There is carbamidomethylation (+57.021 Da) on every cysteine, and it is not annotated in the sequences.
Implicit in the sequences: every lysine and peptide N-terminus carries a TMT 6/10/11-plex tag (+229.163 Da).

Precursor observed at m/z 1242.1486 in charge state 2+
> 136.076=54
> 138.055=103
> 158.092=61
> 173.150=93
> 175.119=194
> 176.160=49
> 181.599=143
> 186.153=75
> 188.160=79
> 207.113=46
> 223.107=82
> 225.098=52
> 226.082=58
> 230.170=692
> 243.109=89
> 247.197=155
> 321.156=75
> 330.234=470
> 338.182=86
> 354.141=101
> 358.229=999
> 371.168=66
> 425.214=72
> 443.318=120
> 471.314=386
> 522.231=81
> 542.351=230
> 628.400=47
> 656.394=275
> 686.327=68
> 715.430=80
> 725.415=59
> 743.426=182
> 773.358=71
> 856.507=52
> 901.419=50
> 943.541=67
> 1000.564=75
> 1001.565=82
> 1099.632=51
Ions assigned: 175.12 = y1, 338.18 = y2, 425.21 = y3, 686.33 = y5, 773.36 = y6, 901.42 = y7, 358.23 = b1, 471.31 = b2, 542.35 = b3, 656.39 = b4, 743.43 = b5, 856.51 = b6, 943.54 = b7, 1000.56 = b8, 1099.63 = b9, 158.09 = y1-NH3, 321.16 = y2-NH3, 522.23 = y4-NH3, 725.42 = b5-H2O, 330.23 = a1, 443.32 = a2, 628.40 = a4, 715.43 = a5, 243.11 = int(QN), 371.17 = int(QNQ), 136.08 = Y immonium, 230.17 = intact tag, 1001.57 = b8 iso1
Ranked matches:
* QLANSLSGVQNQLQSFNSYR (confidence 99%)
Elemental formula: C104[13C]4H172N31[15N]O35
Monoisotopic mass: 2482.2767 Da
Precursor mass error: +2.4 ppm
Share of listed intensity explained: 82%
Bonds covered: 15 of 19
Species: Rattus norvegicus
Observed mass: 2482.283 Da
Order not fixed by the main ion series: Q10-L13, F16-N17

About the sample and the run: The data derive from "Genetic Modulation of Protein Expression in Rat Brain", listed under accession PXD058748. This sample is of Rattus norvegicus origin. Sample conditions: material: whole brain. Digestion enzyme: trypsin. Instrument: Orbitrap Fusion (fragmentation by HCD).